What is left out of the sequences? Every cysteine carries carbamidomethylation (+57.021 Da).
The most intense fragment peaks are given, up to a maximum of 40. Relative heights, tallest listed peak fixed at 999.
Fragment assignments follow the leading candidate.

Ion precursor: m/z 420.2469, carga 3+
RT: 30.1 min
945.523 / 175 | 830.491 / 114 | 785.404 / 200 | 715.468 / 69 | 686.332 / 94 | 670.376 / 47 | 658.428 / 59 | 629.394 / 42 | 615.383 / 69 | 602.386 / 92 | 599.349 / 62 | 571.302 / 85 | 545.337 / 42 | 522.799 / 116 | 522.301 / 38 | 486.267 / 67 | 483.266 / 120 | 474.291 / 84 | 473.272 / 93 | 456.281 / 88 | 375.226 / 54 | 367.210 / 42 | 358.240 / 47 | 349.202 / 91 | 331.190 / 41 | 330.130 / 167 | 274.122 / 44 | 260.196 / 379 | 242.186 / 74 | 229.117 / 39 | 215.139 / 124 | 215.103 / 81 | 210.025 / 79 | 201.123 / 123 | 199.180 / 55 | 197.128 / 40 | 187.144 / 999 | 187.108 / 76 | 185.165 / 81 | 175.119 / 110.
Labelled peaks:
mz,ion
260.196,y2 +LK
375.226,y3 +D
474.291,y4 +V
602.386,y5 +K
715.468,y6 +L
358.240,y6^2+
830.491,y7 +D
945.523,y8 +D
522.799,y9^2+ +V
215.139,b2 +TI
242.186,y2-H2O
456.281,y4-H2O
197.128,b2-H2O
187.144,a2
187.108,internal VD-CO
201.123,internal DL-CO
215.103,internal VD
229.117,internal DL
330.130,internal VDD
Top hit: TIVDDLKVDLK, almost certain, 99%
Modified residues: none; Calculated monoisotopic mass: 1257.7180 Da; Error: +0.7 ppm; Measured neutral mass: 1257.719 Da

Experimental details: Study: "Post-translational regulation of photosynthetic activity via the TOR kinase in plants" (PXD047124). Species of origin: Nicotiana benthamiana. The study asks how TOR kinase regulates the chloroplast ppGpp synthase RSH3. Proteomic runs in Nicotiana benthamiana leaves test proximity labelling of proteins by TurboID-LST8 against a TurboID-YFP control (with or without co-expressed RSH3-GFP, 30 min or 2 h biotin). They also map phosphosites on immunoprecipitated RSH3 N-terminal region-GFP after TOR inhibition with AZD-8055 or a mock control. The sample: material: leaf; treatment: biotin labelling; extract: streptavidin enrichment of biotinylated proteins. The peptides come from proteins digested with trypsin. The instrument was Q Exactive, and the fragmentation method was HCD.